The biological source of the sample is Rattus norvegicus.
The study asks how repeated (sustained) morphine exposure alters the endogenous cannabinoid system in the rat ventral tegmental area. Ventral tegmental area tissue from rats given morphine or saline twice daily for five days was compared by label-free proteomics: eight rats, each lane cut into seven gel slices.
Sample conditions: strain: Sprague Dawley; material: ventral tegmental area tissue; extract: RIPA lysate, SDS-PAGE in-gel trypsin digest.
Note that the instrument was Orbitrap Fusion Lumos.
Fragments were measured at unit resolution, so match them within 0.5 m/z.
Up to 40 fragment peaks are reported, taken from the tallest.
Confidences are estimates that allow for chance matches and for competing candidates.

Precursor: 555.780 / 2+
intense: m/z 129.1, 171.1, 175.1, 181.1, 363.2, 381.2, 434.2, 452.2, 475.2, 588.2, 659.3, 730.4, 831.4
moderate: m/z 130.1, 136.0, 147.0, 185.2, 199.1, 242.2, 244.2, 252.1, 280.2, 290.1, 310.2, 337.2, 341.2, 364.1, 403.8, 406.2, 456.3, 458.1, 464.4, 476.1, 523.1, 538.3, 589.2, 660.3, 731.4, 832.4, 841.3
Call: [Ammonia-loss]-QAPTAALGQDR (very high, 99%)
Modified residues: ammonia loss on the N-terminus
Elemental formula: C46H75N15O17
Monoisotopic mass: 1109.5465 Da
Intensity explained: 70%
Species: Rattus norvegicus
Identified fragments: {"y4": 475.2, "y6": 659.3, "y5": 588.2, "b4-H2O": 363.2, "b5-H2O": 434.2, "y7": 730.4, "y8": 831.4, "y1": 175.1, "b5": 452.2, "b4": 381.2, "y5 iso1": 589.2, "y6 iso1": 660.3, "y4 iso1": 476.1, "a3": 252.1, "y8 iso1": 832.4, "y4-NH3": 458.1, "b3": 280.2, "y7 iso1": 731.4, "b6": 523.1, "y2": 290.1}